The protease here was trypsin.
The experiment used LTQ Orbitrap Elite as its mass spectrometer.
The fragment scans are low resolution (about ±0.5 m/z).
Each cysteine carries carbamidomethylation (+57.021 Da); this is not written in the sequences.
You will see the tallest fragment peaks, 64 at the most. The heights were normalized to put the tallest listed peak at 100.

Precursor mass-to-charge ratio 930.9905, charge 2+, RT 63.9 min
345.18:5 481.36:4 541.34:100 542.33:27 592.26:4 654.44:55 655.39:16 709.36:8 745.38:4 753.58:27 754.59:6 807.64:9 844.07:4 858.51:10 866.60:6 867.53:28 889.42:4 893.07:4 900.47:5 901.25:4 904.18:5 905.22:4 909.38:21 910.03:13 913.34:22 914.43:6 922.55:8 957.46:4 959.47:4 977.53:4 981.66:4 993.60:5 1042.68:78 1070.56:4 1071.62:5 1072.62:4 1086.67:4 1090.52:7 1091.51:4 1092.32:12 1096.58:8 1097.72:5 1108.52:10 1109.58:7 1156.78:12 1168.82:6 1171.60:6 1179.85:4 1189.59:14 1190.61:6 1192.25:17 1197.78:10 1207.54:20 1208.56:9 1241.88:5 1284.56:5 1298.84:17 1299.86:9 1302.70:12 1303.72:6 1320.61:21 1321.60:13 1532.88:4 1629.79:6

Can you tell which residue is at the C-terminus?
Arginine, symbol R.

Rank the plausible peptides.
EAQSFTTDDIVLPVLGR
Assignment confidence: firm, 99%

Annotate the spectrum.
345.18 = y3, 541.34 = y5, 542.33 = y5 M+1, 654.44 = y6, 655.39 = y6 M+1, 753.58 = y7, 754.59 = y7 M+1, 866.60 = y8, 977.53 = b9-H2O, 981.66 = y9, 1090.52 = b10-H2O, 1096.58 = y10, 1097.72 = y10 M+1, 1108.52 = b10, 1109.58 = b10 M+1, 1189.59 = b11-H2O, 1197.78 = y11, 1207.54 = b11, 1208.56 = b11 M+1, 1298.84 = y12, 1299.86 = y12 M+1, 1302.70 = b12-H2O, 1320.61 = b12, 1321.60 = b12 M+1, 1532.88 = y14, 1629.79 = b15